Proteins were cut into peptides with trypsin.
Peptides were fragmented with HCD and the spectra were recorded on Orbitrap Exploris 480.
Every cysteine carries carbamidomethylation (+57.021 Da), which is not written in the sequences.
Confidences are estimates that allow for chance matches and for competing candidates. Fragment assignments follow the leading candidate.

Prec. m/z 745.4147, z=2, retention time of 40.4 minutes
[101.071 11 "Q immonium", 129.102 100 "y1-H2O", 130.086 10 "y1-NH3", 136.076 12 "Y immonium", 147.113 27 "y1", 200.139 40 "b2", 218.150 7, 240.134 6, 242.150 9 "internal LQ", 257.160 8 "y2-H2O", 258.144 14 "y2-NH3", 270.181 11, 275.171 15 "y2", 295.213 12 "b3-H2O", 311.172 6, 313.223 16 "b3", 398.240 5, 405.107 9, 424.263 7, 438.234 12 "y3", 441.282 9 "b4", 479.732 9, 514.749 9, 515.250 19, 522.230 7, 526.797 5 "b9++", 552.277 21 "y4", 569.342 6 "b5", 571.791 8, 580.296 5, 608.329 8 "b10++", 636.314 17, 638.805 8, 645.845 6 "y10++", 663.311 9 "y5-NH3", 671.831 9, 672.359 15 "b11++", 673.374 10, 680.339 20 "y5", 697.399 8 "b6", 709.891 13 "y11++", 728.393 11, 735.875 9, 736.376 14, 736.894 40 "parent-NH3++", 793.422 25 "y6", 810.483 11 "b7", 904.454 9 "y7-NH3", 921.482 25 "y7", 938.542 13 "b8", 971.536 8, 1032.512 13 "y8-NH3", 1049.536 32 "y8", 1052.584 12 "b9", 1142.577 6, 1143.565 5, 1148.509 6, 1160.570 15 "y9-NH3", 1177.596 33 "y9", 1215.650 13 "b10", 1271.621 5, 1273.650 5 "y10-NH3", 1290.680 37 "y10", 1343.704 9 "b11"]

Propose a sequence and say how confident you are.
AKLQQQLQNYQK
Est. probability: 90%
Close rivals: none

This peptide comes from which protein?
V-type ATP synthase subunit I (DWZ95_22940, A0A414ZWA6, Bacteroides intestinalis), residues 94 to 105 (shared; other genes: 4).